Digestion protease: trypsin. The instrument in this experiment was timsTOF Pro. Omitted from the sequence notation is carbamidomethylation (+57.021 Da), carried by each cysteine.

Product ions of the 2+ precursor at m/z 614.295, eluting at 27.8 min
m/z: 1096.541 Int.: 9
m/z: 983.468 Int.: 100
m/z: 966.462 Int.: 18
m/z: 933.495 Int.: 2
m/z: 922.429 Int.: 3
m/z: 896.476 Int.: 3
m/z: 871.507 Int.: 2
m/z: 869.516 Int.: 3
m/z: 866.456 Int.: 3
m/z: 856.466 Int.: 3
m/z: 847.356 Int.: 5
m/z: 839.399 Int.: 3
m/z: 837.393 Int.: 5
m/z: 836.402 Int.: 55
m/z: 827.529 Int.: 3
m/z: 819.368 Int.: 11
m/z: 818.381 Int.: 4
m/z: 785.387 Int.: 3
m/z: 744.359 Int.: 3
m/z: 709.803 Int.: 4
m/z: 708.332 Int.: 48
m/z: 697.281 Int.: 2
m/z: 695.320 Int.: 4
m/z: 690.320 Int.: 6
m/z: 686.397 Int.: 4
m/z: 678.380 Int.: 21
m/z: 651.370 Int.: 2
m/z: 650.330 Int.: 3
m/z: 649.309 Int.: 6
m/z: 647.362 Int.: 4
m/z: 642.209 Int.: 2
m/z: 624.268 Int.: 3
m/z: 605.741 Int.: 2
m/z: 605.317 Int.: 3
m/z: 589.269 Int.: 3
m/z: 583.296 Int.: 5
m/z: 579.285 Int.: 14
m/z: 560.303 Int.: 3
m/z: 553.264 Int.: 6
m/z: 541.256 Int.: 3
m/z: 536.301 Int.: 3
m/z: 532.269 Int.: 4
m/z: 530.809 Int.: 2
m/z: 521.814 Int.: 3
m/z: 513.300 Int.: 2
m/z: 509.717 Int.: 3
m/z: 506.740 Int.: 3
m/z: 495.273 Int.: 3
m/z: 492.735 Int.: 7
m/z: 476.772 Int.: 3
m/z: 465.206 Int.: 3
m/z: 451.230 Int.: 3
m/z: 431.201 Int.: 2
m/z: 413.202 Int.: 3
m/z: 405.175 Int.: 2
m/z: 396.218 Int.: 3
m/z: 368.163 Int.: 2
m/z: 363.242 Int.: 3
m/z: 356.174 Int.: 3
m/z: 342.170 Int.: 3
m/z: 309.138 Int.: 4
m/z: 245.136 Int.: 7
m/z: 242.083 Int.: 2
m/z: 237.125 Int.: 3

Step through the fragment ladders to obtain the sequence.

The precursor at m/z 614.295 with charge 2+ has a neutral mass of 1226.575 Da.

Reading from the C-terminal end, the y series starts at water plus a proton (19.018):
y ion 451.230: +432.212 = residues left unassigned
y ion 579.285: +128.055 = Q
y ion 708.332: +129.047 = E
y ion 836.402: +128.070 = Q
y ion 983.468: +147.066 = F
y ion 1096.541: +113.073 = L/I
Mass difference, last y ion to MH+: 131.04 = M

b series read N-terminus first; origin at a proton (1.007):
b2 245.136: +244.129 = a mass that would fit F + P, or L/I + M
b ion 649.309: +404.173 = residues left unassigned

From these steps alone: MLFQEQ<gap 432.212>. Leu and Ile weigh the same, so both are written L.

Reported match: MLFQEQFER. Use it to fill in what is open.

FER weighs 432.212, for the gap of 432.212.
Total: 1226.575 Da calculated, 1226.575 Da from the precursor.

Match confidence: confident, 99%
Annotated peaks: b2 = 245.136 | y3 = 451.230 | y4 = 579.285 | b5 = 649.309 | y5-H2O = 690.320 | y5 = 708.332 | y6-H2O = 818.381 | y6-NH3 = 819.368 | y6 = 836.402 | y7 = 983.468 | y8 = 1096.541